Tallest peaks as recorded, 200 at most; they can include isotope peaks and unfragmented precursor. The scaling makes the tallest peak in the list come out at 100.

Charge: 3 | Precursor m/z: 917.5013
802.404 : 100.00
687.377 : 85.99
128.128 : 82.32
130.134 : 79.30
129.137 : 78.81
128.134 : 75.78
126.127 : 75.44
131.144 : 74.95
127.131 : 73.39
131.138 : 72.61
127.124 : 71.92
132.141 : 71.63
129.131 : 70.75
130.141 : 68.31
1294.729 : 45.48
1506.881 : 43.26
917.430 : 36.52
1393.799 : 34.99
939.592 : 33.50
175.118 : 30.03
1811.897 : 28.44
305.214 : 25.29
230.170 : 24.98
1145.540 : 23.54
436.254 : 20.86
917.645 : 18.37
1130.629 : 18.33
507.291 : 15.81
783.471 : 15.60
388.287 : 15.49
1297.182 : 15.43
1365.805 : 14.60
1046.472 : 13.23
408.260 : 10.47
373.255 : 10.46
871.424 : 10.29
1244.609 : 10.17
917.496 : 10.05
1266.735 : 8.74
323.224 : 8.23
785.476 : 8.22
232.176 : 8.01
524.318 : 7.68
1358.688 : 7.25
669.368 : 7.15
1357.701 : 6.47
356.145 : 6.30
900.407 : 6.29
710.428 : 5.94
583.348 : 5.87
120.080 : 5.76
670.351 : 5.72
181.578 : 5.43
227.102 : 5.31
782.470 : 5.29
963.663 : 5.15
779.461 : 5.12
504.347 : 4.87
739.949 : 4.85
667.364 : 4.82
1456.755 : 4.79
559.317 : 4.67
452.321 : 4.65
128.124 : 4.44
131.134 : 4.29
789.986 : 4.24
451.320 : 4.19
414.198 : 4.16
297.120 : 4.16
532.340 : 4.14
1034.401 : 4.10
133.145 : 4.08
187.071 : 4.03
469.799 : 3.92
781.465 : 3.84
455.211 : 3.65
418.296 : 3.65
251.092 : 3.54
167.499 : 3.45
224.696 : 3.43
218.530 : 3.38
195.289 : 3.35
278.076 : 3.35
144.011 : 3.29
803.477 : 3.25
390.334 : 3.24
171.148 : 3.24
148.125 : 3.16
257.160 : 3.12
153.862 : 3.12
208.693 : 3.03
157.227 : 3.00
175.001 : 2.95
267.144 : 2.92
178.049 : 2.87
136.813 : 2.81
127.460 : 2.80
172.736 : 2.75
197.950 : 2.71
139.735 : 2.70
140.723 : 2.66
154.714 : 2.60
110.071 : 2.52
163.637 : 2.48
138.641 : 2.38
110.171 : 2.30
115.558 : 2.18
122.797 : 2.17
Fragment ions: 175.118 is y1 +R; 373.255 is y3 +VV; 559.317 is y5 +GE; 687.377 is y6 +Q; 802.404 is y7 +D; 1046.472 is y9 +EN(deam); 1145.540 is y10 +V; 1244.609 is y11 +V; 1357.701 is y12 +L; 1456.755 is y13 +V; 1811.897 is y16 +PEE; 436.254 is b1 +(tmtpro)-M; 507.291 is b2 +A; 939.592 is b3 +K(tmtpro); 583.348 is b5++ +PE; 1294.729 is b6 +E; 1393.799 is b7 +V; 1506.881 is b8 +L; 803.477 is b9++ +V; 257.160 is y2-NH3; 669.368 is y6-H2O; 670.351 is y6-NH3; 900.407 is y8-NH3; 408.260 is a1; 1266.735 is a6; 1365.805 is a7; 917.496 is precursor+++; 187.071 is internal GE; 227.102 is internal PE; 356.145 is internal PEE; 414.198 is internal QGEV; 455.211 is internal PEEV; 504.347 is internal AK(tmtpro); 667.364 is internal PEEVLV; 305.214 is cleaved tag; 126.127 is reporter ion; 127.124 is reporter ion; 127.131 is reporter ion; 128.124 is reporter ion; 128.128 is reporter ion; 128.134 is reporter ion; 129.131 is reporter ion; 129.137 is reporter ion; 130.134 is reporter ion; 130.141 is reporter ion; 131.134 is reporter ion; 131.138 is reporter ion; 131.144 is reporter ion; 132.141 is reporter ion; 133.145 is reporter ion
Best match: (tmtpro)-MAK(tmtpro)PEEVLVVEN(deam)DQGEVVR [0.99]
Formula: C107[13C]14H202N26[15N]4O39S
Theoretical neutral mass: 2749.4817 Da
Intensity explained: 81%
Bond coverage: 14 of 18
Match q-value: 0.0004
Order not fixed by the main ion series: P4-E5, E11-N12, G15-E16

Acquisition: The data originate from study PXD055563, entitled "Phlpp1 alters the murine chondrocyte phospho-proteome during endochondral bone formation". In terms of species, the sample is from Mus musculus. Recorded for this sample: material: chondrocytes; extract: total protein (unenriched); fraction: 10. Digestion: trypsin. Which instrument? Orbitrap Fusion Lumos.